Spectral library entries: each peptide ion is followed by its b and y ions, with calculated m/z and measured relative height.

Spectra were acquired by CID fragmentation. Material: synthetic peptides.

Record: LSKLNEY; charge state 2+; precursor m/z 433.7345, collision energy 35
182.081 : 26 (y1+) | 201.123 : 14 (b2+) | 311.124 : 12 (y2+) | 329.218 : 5 (b3+) | 333.676 : 5 (y5++) | 343.198 : 4 (b6++) | 377.193 : 70 (y6++) | 425.167 : 100 (y3+) | 442.302 : 3 (b4+) | 538.251 : 10 (y4+)
556.345 : 9 (b5+) | 666.346 : 39 (y5+) | 685.388 : 48 (b6+) | 753.378 : 26 (y6+)

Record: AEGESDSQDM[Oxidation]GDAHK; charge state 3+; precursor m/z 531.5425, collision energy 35
201.087 : 7 (b2+) | 387.151 : 1 (b4+) | 502.709 : 3 (y9++) | 560.222 : 2 (y10++) | 603.738 : 8 (y11++) | 668.260 : 3 (y12++) | 696.770 : 100 (y13++) | 761.292 : 3 (y14++)

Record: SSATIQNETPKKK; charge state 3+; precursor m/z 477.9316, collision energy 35
147.113 : 3 (y1+) | 175.071 : 7 (b2+) | 246.108 : 1 (b3+) | 301.205 : 2 (y5++) | 347.156 : 3 (b4+) | 422.748 : 3 (y7++) | 460.240 : 14 (b5+) | 486.777 : 7 (y8++) | 500.355 : 2 (y4+) | 543.319 : 24 (y9++)
579.293 : 3 (b11++) | 588.299 : 6 (b6+) | 593.843 : 25 (y10++) | 629.362 : 100 (y11++) | 643.341 : 7 (b12++) | 672.878 : 7 (y12++)

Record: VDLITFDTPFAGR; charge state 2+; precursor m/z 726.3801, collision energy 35
232.140 : 3 (y2+) | 303.178 : 2 (y3+) | 328.187 : 19 (b3+) | 441.271 : 15 (b4+) | 450.246 : 1 (y4+) | 506.248 : 2 (y9++) | 542.318 : 11 (b5+) | 547.299 : 43 (y5+) | 562.790 : 2 (y10++) | 619.332 : 7 (y11++)
648.346 : 26 (y6+) | 689.387 : 17 (b6+) | 763.373 : 46 (y7+) | 804.414 : 12 (b7+) | 905.461 : 19 (b8+) | 910.442 : 52 (y8+) | 1011.489 : 100 (y9+) | 1124.573 : 13 (y10+) | 1149.583 : 2 (b10+) | 1220.620 : 7 (b11+)
1237.658 : 1 (y11+)

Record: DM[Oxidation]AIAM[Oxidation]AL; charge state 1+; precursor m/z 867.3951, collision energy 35
263.070 : 3 (b2+) | 334.107 : 9 (b3+) | 350.174 : 4 (y3+) | 421.212 : 16 (y4+) | 447.191 : 10 (b4+) | 518.228 : 13 (b5+) | 534.296 : 7 (y5+) | 605.333 : 16 (y6+) | 665.263 : 46 (b6+) | 736.300 : 100 (b7+)
752.368 : 2 (y7+)

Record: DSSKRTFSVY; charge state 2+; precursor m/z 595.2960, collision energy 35
182.081 : 7 (y1+) | 203.066 : 4 (b2+) | 281.150 : 7 (y2+) | 338.175 : 2 (b6++) | 368.182 : 2 (y3+) | 386.703 : 1 (y6++) | 411.709 : 8 (b7++) | 450.751 : 5 (y7++) | 455.225 : 10 (b8++) | 494.267 : 19 (y8++)
504.759 : 68 (b9++) | 515.250 : 3 (y4+) | 537.783 : 100 (y9++) | 574.294 : 9 (b5+) | 616.298 : 1 (y5+) | 675.342 : 6 (b6+) | 772.399 : 14 (y6+) | 822.410 : 19 (b7+) | 900.494 : 4 (y7+) | 909.442 : 6 (b8+)
987.526 : 3 (y8+) | 1008.511 : 12 (b9+)

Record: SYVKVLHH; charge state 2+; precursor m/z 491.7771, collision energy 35
156.077 : 41 (y1+) | 251.103 : 47 (b2+) | 293.136 : 9 (y2+) | 317.195 : 7 (y5++) | 350.171 : 18 (b3+) | 366.729 : 50 (y6++) | 406.220 : 19 (y3+) | 414.242 : 5 (b7++) | 448.261 : 10 (y7++) | 478.266 : 11 (b4+)
505.288 : 34 (y4+) | 577.334 : 21 (b5+) | 633.383 : 57 (y5+) | 690.419 : 18 (b6+) | 732.452 : 38 (y6+) | 827.477 : 100 (b7+)

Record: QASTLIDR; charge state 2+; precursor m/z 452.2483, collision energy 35
175.119 : 8 (y1+) | 200.103 : 8 (b2+) | 290.146 : 83 (y2+) | 352.701 : 33 (y6++) | 403.230 : 100 (y3+) | 516.314 : 42 (y4+) | 617.362 : 8 (y5+) | 704.394 : 25 (y6+)

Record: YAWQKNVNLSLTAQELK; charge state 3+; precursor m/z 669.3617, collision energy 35
235.108 : 5 (b2+) | 260.197 : 5 (y2+) | 345.195 : 3 (y6++) | 389.239 : 6 (y3+) | 401.737 : 3 (y7++) | 421.187 : 9 (b3+) | 445.253 : 9 (y8++) | 501.795 : 7 (y9++) | 502.751 : 20 (b8++) | 517.298 : 16 (y4+)
549.246 : 15 (b4+) | 559.293 : 47 (b9++) | 588.335 : 39 (y5+) | 602.809 : 58 (b10++) | 608.351 : 3 (y11++) | 659.351 : 31 (b11++) | 677.341 : 6 (b5+) | 689.383 : 100 (y6+) | 709.875 : 31 (b12++) | 729.420 : 12 (y13++)
745.394 : 9 (b13++) | 791.383 : 6 (b6+) | 793.449 : 21 (y14++) | 802.467 : 41 (y7+) | 809.423 : 13 (b14++) | 873.944 : 11 (b15++) | 886.489 : 53 (y15++) | 889.499 : 62 (y8+) | 890.452 : 36 (b7+) | 922.007 : 10 (y16++)
930.486 : 30 (b16++) | 1002.583 : 12 (y9+) | 1004.495 : 10 (b8+) | 1116.626 : 5 (y10+) | 1117.579 : 8 (b9+) | 1204.611 : 3 (b10+)

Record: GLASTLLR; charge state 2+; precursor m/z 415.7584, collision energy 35
171.113 : 34 (b2+) | 175.119 : 14 (y1+) | 242.150 : 21 (b3+) | 251.671 : 2 (y4++) | 288.203 : 17 (y2+) | 295.187 : 6 (y5++) | 329.182 : 13 (b4+) | 330.706 : 10 (y6++) | 387.248 : 57 (y7++) | 401.287 : 24 (y3+)
430.230 : 5 (b5+) | 502.335 : 21 (y4+) | 543.314 : 9 (b6+) | 589.367 : 45 (y5+) | 656.398 : 10 (b7+) | 660.404 : 100 (y6+)

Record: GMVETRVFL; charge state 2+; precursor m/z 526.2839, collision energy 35
189.069 : 10 (b2+) | 279.170 : 47 (y2+) | 288.138 : 9 (b3+) | 378.239 : 7 (y3+) | 387.202 : 2 (b7++) | 417.180 : 9 (b4+) | 432.253 : 43 (y7++) | 460.737 : 100 (b8++) | 497.773 : 3 (y8++) | 518.228 : 3 (b5+)
534.340 : 8 (y4+) | 635.388 : 21 (y5+) | 674.329 : 13 (b6+) | 764.430 : 33 (y6+) | 773.397 : 75 (b7+) | 863.499 : 23 (y7+) | 920.466 : 37 (b8+)

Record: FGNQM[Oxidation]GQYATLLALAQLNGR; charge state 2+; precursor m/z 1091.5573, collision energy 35
346.183 : 8 (y3+) | 447.199 : 3 (b4+) | 459.267 : 17 (y4+) | 587.326 : 34 (y5+) | 594.234 : 4 (b5+) | 651.255 : 2 (b6+) | 658.363 : 87 (y6+) | 771.447 : 79 (y7+) | 779.314 : 8 (b7+) | 842.484 : 100 (y8+)
932.491 : 7 (y17++) | 942.377 : 8 (b8+) | 955.568 : 77 (y9+) | 989.512 : 5 (y18++) | 1013.415 : 14 (b9+) | 1018.023 : 5 (y19++) | 1068.652 : 41 (y10+) | 1114.462 : 4 (b10+) | 1169.700 : 58 (y11+) | 1227.546 : 14 (b11+)
1240.737 : 55 (y12+) | 1340.630 : 24 (b12+) | 1403.801 : 48 (y13+) | 1411.667 : 25 (b13+) | 1524.752 : 27 (b14+) | 1531.859 : 8 (y14+) | 1588.881 : 31 (y15+) | 1595.789 : 18 (b15+) | 1723.847 : 9 (b16+) | 1735.916 : 12 (y16+)
1836.931 : 8 (b17+) | 1950.974 : 6 (b18+)